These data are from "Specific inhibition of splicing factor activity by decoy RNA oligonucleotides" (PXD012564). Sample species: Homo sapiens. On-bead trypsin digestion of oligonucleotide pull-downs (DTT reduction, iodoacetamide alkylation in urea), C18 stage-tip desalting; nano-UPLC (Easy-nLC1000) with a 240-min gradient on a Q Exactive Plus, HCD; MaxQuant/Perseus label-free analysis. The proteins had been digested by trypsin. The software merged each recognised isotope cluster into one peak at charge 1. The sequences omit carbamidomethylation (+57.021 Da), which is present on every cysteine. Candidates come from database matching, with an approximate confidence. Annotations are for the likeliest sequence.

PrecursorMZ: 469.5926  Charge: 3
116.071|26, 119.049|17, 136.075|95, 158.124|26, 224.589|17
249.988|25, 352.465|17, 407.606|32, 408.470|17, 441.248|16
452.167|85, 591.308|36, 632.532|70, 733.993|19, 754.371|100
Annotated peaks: y5 (591.31), y6 (754.37), b6 (441.25), imm. Y (136.08)
Proposed sequence: GAAGALLVYDITSR
Match confidence: 0.60
Neutral mass: 1405.756 Da